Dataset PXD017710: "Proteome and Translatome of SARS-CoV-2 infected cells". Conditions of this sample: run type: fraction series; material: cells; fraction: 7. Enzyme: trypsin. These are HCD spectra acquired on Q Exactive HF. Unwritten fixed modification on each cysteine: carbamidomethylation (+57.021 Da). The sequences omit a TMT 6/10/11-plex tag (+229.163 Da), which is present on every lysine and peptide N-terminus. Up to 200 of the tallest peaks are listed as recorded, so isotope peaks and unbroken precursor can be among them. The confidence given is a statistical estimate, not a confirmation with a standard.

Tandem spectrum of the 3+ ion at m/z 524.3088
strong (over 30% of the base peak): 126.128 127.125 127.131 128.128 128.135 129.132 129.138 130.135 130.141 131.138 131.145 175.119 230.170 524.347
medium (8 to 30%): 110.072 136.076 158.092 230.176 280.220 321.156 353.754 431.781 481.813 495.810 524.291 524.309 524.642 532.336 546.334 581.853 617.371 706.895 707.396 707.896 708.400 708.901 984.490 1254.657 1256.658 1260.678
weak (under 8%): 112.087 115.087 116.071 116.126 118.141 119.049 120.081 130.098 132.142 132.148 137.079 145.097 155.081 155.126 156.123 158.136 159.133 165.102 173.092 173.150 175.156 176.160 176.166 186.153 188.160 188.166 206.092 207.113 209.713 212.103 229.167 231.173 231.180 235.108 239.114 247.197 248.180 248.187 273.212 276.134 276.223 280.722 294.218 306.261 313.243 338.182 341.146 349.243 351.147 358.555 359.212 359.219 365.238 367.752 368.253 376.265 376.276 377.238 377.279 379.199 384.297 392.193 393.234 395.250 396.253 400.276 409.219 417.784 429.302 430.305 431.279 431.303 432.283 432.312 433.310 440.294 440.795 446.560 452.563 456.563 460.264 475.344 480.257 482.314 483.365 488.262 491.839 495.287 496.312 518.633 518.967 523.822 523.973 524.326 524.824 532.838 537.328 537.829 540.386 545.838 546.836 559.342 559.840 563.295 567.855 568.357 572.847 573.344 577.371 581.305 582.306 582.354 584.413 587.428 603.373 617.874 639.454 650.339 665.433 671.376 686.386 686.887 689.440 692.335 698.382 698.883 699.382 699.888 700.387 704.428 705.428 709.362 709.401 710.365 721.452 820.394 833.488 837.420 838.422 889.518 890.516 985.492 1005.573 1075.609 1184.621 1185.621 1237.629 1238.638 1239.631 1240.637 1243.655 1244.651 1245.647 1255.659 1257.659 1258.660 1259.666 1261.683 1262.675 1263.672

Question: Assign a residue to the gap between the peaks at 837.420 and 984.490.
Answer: The residue matching the gap of 147.070 is phenylalanine (F), residue mass 147.068.

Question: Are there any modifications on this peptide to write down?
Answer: No, nothing to report.

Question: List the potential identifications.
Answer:
- KFQQTAAYR, 0.99

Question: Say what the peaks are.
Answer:
m/z 175.119: y1 +R
m/z 338.182: y2 +Y
m/z 409.219: y3 +A
m/z 480.257: y4 +A
m/z 581.305: y5 +T
m/z 709.362: y6 +Q
m/z 837.420: y7 +Q
m/z 984.490: y8 +F
m/z 587.428: b1 +K
m/z 294.218: b1(2+)
m/z 367.752: b2(2+) +F
m/z 431.781: b3(2+) +Q
m/z 495.810: b4(2+) +Q
m/z 546.334: b5(2+) +T
m/z 581.853: b6(2+) +A
m/z 617.371: b7(2+) +A
m/z 158.092: y1-NH3
m/z 321.156: y2-NH3
m/z 392.193: y3-NH3
m/z 563.295: y5-H2O
m/z 692.335: y6-NH3
m/z 820.394: y7-NH3
m/z 537.328: b5-H2O(2+)
m/z 572.847: b6-H2O(2+)
m/z 518.633: prec-NH3(3+)
m/z 524.309: prec(3+)
m/z 112.087: immonium R-NH3
m/z 120.081: immonium F
m/z 136.076: immonium Y
m/z 230.170: cleaved tag
m/z 126.128: reporter
m/z 127.125: reporter
m/z 127.131: reporter
m/z 128.128: reporter
m/z 128.135: reporter
m/z 129.132: reporter
m/z 129.138: reporter
m/z 130.135: reporter
m/z 130.141: reporter
m/z 131.138: reporter
m/z 131.145: reporter
m/z 132.142: reporter isotope
m/z 132.148: reporter isotope
m/z 137.079: immonium Y isotope
m/z 231.173: cleaved tag isotope
m/z 368.253: b2(2+) isotope
m/z 432.283: b3(2+) isotope
m/z 496.312: b4(2+) isotope
m/z 518.967: prec-NH3(3+) isotope
m/z 524.642: prec(3+) isotope
m/z 537.829: b5-H2O(2+) isotope
m/z 546.836: b5(2+) isotope
m/z 573.344: b6-H2O(2+) isotope
m/z 582.306: y5 isotope
m/z 582.354: b6(2+) isotope
m/z 617.874: b7(2+) isotope
m/z 710.365: y6 isotope
m/z 838.422: y7 isotope
m/z 985.492: y8 isotope

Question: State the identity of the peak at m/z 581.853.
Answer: Ion b6(2+) is the peak at m/z 581.853: the first 6 residues (KFQQTA), charge 2+.

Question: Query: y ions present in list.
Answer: y1, y2, y3, y4, y5, y6, y7 and y8.

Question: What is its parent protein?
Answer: Leucine zipper transcription factor-like protein 1 (LZTFL1, Q9NQ48), residues 264 to 272.